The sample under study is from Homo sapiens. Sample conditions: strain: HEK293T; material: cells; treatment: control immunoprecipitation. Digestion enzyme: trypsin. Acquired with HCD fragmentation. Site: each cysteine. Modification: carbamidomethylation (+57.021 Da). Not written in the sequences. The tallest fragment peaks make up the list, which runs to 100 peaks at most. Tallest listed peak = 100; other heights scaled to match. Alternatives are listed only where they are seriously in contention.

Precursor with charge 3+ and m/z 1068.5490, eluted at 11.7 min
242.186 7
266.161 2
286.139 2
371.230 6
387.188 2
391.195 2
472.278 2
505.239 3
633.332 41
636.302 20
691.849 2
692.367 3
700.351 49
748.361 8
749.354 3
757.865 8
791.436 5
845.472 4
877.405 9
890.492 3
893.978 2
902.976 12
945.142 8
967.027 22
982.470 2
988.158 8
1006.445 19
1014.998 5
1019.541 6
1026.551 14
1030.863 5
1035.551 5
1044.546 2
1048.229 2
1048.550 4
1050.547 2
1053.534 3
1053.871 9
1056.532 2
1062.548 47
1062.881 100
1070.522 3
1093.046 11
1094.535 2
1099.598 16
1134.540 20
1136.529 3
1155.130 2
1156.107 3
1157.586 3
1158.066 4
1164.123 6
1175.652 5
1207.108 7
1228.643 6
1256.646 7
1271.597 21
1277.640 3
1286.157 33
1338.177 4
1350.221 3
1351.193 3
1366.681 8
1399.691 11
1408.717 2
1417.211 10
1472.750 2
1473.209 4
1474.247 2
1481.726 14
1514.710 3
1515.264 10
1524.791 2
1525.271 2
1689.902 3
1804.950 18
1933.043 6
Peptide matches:
* LKETGYVVERPSTTKDKHKEEDKNSER	99%
Molecular formula: C135H223N41O49
Calculated monoisotopic mass: 3202.6218 Da
Precursor error: +1.0 ppm
Share of listed intensity explained: 92%
Peak labels: 1062.881: parent-NH3 3+, 700.351: y11 2+, 1062.548: parent-H2O 3+, 633.332: y5, 1286.157: b22 2+, 967.027: b17 2+, 1271.597: y10, 636.302: y10 2+, 1134.540: y9, 1006.445: y8, 1804.950: b16, 1099.598: b19 2+, 1481.726: y25 2+, 1026.551: b18-H2O 2+, 902.976: b16 2+, 1399.691: y11, 1093.046: y18 2+, 1417.211: y24 2+, 1515.264: b26 2+, 877.405: y7, 1366.681: y23 2+, 945.142: y24 3+, 748.361: y6, 988.158: y25 3+, 757.865: y12 2+, 1256.646: y21 2+, 1207.108: y20 2+, 242.186: b2, 1019.541: b9, 1164.123: b20 2+, 1228.643: b21 2+, 371.230: b3, 1933.043: b17, 1175.652: b10, 1014.998: y17 2+, 1035.551: b18 2+, 791.436: b7, 1338.177: y22 2+, 845.472: b15 2+, 1473.209: y25-NH3 2+, 505.239: y4, 1157.586: y19 2+, 692.367: b6, 1514.710: y12, 749.354: y12-NH3 2+, 1689.902: b15, 890.492: b8, 1277.640: b22-NH3 2+, 1350.221: b23 2+, 1155.130: b20-H2O 2+, 387.188: KEE internal, 893.978: b16-H2O 2+, 472.278: b4, 266.161: KH internal, 286.139: PST internal, 391.195: y3